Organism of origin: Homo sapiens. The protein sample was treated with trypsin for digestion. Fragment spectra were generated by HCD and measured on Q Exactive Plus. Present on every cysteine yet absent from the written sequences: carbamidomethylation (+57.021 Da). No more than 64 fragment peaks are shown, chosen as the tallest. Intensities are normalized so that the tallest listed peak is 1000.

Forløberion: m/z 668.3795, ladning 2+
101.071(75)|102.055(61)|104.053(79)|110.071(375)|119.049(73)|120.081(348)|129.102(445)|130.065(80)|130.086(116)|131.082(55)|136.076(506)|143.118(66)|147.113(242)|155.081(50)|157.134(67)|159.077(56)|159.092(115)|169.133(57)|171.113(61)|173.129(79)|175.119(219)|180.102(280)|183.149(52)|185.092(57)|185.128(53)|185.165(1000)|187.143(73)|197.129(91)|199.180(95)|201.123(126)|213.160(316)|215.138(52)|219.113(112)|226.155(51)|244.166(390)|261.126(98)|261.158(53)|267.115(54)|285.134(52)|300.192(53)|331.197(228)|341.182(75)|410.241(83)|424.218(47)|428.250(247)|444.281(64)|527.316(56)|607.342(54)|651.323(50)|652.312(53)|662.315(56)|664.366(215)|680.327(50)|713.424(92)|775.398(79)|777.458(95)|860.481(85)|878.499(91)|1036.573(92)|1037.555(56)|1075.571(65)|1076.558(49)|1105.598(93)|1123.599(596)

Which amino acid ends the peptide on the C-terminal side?
Lysine, symbol K.

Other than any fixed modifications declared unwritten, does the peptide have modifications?
Nope.

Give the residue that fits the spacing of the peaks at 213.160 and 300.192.
The observed gap, 87.032, agrees with the residue mass of serine (S), 87.032.

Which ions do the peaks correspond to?
y1 (147.113), y2 (244.166), y3 (331.197), y4 (444.281), y5 (607.342), y6 (664.366), y7 (777.458), y8 (878.499), y10 (1036.573), y11 (1123.599), b2 (213.160), b3 (300.192), y1-18 (129.102), y1-17 (130.086), y2-18 (226.155), y8-18 (860.481), y11-18 (1105.598), a2 (185.165), int(GT-28) (131.082), int(LG-28) (143.118), int(GT) (159.077), int(LG) (171.113), int(IS-28) (173.129), int(SP) (185.092), int(TL-28) (187.143), int(TL-18) (197.129), int(IS) (201.123), int(TL) (215.138), imm(Y) (136.076)

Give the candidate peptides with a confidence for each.
VISGTTLGYLSPK
Assignment confidence: secure
Alternatives: none in contention

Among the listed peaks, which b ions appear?
b2 and b3.